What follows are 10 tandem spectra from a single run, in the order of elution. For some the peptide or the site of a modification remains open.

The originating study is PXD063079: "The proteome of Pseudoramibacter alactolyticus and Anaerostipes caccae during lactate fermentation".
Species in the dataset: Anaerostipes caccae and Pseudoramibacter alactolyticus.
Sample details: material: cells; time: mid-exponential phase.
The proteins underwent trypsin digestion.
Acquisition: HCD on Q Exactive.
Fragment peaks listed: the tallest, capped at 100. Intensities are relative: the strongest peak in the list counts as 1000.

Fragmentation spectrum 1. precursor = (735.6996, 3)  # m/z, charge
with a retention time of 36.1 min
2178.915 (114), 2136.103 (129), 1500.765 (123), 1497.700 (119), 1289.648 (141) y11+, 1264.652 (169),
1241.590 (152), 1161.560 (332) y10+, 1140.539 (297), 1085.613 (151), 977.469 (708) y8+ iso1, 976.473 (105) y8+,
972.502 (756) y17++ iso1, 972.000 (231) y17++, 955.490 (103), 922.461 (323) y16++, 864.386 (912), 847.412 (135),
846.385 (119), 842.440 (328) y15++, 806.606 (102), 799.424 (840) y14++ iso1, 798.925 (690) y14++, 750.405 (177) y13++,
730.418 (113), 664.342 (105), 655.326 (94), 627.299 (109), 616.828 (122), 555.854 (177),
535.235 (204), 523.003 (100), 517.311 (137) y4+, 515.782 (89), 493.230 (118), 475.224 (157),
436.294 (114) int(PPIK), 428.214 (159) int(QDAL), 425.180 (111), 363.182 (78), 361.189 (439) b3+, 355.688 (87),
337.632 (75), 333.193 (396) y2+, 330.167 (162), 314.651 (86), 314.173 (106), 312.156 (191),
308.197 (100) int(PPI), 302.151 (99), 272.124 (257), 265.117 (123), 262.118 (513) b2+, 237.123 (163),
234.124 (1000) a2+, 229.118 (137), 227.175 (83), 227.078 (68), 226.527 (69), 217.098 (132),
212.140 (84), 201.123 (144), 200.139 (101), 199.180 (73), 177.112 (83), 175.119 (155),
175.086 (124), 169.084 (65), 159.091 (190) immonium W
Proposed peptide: NFVC(+57.02)SPPIKGQESQDALWK with an M+1 precursor
Confidence in the match: 0.99
Chemical formula: C98H150N26O30S; Calculated monoisotopic mass: 2203.0732 Da; Explained intensity: 53%; Bonds covered: 10 of 18; Protein match: Dihydropyrimidinase (hydA, B0MHJ3); Observed mass: 2204.077 Da (M+1 peak)

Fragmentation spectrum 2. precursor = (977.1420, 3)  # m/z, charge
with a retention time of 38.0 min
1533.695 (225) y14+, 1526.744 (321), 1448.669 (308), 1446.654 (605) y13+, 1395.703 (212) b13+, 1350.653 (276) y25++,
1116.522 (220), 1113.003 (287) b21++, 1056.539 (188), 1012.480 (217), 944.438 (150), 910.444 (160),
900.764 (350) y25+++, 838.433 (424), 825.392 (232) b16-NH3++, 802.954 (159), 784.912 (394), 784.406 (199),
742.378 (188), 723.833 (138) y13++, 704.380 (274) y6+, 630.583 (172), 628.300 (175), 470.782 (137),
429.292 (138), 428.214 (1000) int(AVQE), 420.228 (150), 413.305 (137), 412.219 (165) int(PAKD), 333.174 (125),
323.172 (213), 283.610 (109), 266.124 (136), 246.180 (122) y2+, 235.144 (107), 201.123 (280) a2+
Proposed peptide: DLPAKDAVQEAEKSPSEDEANPMVMVK with an M+1 precursor
Confidence in the match: 0.60
Observed mass: 2928.404 Da (M+1 peak)

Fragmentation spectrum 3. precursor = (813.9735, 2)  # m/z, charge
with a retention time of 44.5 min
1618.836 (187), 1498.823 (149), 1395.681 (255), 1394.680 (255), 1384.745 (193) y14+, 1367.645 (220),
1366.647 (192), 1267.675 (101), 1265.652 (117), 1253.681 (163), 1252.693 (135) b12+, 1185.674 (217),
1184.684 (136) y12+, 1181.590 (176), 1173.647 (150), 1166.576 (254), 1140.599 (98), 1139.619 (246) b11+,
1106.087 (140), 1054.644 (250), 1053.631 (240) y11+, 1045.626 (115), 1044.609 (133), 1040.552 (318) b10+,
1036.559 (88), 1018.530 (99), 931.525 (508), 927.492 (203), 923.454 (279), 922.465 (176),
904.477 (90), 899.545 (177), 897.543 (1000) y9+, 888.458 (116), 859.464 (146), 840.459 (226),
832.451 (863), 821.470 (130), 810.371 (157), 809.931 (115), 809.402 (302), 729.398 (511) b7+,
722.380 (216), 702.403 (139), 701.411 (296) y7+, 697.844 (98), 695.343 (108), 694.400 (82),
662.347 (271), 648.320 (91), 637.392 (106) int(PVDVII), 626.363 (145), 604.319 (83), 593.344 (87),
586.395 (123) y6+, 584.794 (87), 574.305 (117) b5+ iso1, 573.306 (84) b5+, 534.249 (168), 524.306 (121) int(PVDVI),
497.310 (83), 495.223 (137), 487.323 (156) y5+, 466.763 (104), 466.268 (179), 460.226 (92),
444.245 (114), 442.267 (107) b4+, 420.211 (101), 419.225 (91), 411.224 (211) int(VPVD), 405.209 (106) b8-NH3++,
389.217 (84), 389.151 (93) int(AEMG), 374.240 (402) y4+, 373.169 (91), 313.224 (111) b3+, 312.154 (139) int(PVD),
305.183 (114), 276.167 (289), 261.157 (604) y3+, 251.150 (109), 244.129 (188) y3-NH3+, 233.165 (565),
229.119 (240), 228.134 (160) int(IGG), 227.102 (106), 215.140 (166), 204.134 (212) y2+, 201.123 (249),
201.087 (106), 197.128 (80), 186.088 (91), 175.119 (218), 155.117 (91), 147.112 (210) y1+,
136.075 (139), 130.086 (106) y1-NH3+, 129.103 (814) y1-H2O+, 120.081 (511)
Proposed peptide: KLAEMGVPVDVIIGGK with an M+1 precursor
Confidence in the match: 0.99
Chemical formula: C73H128N18O21S; Calculated monoisotopic mass: 1624.9222 Da; Explained intensity: 37%; Bonds covered: 12 of 15; Protein match: Oxidoreductase NAD-binding domain protein (ANACAC_02626, B0MGB6); Observed mass: 1625.932 Da (M+1 peak)

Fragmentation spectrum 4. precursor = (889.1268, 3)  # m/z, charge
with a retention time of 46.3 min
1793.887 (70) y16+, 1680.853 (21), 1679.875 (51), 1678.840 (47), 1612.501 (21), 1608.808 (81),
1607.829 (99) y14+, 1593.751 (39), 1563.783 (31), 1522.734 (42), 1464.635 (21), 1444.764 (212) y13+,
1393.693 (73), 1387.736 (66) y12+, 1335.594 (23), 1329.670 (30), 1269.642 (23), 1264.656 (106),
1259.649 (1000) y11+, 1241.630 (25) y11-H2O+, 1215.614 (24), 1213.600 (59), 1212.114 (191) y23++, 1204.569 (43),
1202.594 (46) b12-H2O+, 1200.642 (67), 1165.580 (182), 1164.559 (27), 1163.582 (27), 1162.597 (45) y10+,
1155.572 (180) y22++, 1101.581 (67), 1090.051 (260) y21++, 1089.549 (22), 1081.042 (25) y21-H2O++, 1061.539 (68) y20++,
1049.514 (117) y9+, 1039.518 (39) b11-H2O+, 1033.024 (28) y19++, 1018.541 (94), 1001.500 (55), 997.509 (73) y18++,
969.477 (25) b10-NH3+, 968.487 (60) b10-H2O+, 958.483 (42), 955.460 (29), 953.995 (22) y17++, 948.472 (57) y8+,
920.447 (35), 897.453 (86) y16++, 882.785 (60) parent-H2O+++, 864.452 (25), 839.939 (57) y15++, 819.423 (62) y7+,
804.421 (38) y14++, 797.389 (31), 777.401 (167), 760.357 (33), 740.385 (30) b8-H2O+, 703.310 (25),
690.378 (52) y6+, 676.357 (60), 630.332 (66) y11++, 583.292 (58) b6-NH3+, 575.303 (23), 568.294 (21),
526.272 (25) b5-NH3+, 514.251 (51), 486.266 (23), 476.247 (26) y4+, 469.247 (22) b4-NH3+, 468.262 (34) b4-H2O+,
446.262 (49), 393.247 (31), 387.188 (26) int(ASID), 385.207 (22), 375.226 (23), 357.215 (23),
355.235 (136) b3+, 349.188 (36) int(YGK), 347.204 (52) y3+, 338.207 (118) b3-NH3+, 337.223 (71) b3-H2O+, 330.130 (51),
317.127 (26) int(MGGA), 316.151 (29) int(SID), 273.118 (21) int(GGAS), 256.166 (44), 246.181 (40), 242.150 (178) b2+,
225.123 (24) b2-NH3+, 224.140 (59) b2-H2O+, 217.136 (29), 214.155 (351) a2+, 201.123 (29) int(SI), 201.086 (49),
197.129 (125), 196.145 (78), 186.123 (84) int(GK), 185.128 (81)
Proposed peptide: QILMGGASIDAYGKPLTEETLETAR with an M+1 precursor
Confidence in the match: 0.99
Chemical formula: C115H190N30O40S; Calculated monoisotopic mass: 2663.3476 Da; Explained intensity: 65%; Bonds covered: 20 of 24; Protein match: 3-isopropylmalate dehydrogenase (leuB, B0MCE2); Observed mass: 2664.359 Da (M+1 peak)

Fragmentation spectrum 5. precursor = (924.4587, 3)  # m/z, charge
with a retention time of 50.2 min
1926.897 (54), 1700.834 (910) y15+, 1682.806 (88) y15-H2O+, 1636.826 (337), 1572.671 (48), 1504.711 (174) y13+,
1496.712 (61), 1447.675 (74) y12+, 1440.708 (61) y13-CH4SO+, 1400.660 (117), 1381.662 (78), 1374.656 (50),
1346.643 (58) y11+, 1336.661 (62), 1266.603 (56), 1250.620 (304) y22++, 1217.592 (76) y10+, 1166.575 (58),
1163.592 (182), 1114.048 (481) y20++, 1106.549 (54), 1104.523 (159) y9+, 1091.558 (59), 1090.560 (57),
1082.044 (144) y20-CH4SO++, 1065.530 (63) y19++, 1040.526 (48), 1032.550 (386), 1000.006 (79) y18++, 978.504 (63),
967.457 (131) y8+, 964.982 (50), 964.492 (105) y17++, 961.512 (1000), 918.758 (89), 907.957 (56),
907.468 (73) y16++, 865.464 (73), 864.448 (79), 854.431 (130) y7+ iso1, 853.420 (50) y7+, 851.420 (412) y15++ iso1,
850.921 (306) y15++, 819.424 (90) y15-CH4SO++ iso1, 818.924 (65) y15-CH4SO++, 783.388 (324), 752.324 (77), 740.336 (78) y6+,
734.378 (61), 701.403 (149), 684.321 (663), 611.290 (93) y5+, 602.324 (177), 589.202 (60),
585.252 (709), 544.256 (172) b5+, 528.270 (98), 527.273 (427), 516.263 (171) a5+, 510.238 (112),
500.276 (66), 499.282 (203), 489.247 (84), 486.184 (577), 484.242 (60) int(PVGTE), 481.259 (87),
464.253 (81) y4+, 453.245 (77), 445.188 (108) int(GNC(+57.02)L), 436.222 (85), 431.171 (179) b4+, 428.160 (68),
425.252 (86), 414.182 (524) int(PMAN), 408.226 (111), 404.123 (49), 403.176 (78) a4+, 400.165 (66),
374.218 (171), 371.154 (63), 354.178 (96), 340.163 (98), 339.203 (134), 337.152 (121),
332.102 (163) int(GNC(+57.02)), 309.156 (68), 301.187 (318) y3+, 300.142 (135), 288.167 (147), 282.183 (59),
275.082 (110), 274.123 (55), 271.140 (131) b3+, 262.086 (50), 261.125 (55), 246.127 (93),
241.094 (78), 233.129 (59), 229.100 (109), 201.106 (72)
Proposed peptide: VGNC(+57.02)LPMANIPVGTEIHNIEM(+15.99)YPGK with an M+1 precursor
Confidence in the match: 0.99
Chemical formula: C120H192N32O37S3; Calculated monoisotopic mass: 2769.3288 Da; Explained intensity: 40%; Bonds covered: 19 of 24; Protein match: Large ribosomal subunit protein uL2 (rplB, B0MGU0); Observed mass: 2770.354 Da (M+1 peak)

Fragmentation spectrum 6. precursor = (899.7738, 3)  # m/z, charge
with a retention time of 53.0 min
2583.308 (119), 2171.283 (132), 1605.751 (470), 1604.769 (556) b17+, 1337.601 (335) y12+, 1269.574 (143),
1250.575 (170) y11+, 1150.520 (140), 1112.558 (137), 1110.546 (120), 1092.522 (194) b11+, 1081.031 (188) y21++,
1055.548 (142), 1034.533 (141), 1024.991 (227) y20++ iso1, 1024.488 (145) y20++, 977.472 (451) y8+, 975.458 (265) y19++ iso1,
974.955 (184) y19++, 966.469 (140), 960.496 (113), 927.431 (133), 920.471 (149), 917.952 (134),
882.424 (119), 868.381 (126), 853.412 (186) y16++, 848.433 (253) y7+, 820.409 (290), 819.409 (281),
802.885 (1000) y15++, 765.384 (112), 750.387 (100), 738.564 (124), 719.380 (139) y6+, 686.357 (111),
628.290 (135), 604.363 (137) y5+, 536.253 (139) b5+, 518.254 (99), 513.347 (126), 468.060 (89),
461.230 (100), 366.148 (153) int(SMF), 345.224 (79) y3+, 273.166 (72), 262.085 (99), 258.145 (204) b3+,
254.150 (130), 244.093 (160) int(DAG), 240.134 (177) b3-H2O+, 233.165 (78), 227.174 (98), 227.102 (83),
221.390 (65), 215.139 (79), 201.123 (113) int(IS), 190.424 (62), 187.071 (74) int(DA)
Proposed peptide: GISMFLVDAGTPGLSTGN(+0.98)EEDKMGIR with an M+1 precursor
Confidence in the match: 0.90
Chemical formula: C114H186N30O41S2; Calculated monoisotopic mass: 2695.2833 Da; Explained intensity: 54%; Bonds covered: 14 of 25; Protein match: Acyl-CoA dehydrogenase, C-terminal domain protein (ANACAC_01346, B0MCQ4); Observed mass: 2696.300 Da (M+1 peak)

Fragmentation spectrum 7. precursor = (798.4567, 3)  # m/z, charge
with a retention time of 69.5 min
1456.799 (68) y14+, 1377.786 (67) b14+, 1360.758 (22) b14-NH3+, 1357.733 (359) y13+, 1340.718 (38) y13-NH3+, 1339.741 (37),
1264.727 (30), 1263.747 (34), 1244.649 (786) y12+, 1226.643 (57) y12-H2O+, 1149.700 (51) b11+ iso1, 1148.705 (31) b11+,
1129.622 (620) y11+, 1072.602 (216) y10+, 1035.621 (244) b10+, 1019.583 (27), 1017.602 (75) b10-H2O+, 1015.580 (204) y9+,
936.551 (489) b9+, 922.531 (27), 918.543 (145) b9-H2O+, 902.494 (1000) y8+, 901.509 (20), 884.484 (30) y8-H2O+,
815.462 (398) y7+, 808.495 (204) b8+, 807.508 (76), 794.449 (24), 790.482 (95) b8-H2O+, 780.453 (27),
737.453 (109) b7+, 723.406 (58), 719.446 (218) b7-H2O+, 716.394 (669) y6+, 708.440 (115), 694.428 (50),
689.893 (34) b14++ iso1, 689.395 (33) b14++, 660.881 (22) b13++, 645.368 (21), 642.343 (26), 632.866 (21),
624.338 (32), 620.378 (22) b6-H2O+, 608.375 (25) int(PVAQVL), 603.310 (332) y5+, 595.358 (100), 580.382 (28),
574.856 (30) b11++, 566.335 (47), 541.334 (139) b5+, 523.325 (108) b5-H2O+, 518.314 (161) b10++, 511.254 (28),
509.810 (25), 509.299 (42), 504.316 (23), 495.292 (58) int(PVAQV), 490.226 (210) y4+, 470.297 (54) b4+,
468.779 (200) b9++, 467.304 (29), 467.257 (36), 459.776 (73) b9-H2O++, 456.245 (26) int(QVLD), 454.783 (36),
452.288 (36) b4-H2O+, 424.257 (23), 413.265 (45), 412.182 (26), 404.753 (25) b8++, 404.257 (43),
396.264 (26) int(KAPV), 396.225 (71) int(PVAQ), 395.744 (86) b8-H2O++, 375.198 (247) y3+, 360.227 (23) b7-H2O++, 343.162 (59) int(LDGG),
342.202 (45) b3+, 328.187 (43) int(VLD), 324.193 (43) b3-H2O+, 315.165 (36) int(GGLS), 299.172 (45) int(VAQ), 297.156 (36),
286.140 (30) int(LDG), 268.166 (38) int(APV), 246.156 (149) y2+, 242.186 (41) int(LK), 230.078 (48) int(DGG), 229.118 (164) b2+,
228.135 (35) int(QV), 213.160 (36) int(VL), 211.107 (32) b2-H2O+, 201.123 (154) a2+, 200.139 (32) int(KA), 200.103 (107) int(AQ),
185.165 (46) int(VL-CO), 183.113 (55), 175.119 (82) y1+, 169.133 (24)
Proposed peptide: EVLKAPVAQVLDGGLSVIIDEAR with an M+1 precursor
Confidence in the match: 0.99
Chemical formula: C106H182N28O34; Calculated monoisotopic mass: 2391.3373 Da; Explained intensity: 88%; Bonds covered: 20 of 22; Protein match: 4-hydroxy-3-methylbut-2-enyl diphosphate reductase (ispH, B0MJ43); Observed mass: 2392.348 Da (M+1 peak)

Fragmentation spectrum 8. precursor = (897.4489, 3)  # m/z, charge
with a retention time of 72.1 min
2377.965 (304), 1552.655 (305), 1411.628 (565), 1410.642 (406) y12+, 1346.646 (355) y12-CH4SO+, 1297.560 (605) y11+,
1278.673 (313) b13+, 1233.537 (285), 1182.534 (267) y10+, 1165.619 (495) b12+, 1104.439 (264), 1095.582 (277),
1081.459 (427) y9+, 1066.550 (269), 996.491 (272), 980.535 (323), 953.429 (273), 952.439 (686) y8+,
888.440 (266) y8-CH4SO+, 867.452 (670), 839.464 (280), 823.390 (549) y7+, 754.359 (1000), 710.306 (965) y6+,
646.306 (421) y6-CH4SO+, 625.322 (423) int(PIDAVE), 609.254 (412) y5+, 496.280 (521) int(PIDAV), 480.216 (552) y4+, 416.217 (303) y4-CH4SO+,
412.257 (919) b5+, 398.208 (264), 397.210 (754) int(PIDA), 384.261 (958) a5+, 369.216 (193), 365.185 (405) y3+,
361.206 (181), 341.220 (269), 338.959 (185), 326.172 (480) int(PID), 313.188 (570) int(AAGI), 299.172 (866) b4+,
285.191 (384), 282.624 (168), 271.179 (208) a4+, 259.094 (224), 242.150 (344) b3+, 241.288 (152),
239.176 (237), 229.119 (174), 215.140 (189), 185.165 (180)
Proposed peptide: VAAGIPIDAVEEIIDTEEITEDM(+15.99)AK with an M+2 precursor
Confidence in the match: 0.99
Chemical formula: C115H190N26O45S; Calculated monoisotopic mass: 2687.3099 Da; Explained intensity: 63%; Bonds covered: 14 of 24; Protein match: Repressor LexA (ANACAC_00815, B0MB88); Observed mass: 2689.325 Da (M+2 peak)

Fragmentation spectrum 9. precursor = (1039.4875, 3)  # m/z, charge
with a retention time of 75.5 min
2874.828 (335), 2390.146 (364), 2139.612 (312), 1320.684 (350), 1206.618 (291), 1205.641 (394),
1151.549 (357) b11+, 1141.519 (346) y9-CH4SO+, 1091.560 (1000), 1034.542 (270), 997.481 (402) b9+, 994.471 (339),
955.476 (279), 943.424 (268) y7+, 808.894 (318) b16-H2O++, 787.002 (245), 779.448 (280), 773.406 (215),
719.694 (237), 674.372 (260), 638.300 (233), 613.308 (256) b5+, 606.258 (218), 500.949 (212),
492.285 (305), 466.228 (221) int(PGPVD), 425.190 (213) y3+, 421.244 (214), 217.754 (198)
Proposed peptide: TVQFHPEASPGPVDTAYLFDEFIEMM(+15.99)K with an M+1 precursor
Confidence in the match: 0.30
Other contenders: TVQFHPEASPGPVDTAYLFDEFIEM(+15.99)MK with an M+1 precursor - 0.30
Observed mass: 3115.441 Da (M+1 peak)

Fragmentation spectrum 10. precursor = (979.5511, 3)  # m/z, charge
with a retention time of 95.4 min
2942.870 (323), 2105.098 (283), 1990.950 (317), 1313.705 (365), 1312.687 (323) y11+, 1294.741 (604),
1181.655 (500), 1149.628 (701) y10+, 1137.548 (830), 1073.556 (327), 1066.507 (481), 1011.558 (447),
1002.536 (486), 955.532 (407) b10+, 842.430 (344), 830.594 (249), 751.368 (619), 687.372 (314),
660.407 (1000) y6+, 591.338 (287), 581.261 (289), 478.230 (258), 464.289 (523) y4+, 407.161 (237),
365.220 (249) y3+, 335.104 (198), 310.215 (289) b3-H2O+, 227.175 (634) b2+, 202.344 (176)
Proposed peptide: ILTIEASGIGIATIAAQYFDNIPVVFAK with an M+1 precursor
Confidence in the match: 0.90
Chemical formula: C138H219N31O39; Calculated monoisotopic mass: 2934.6106 Da; Explained intensity: 34%; Bonds covered: 7 of 27; Protein match: Xanthine phosphoribosyltransferase (xpt, B0MFA6); Observed mass: 2935.631 Da (M+1 peak)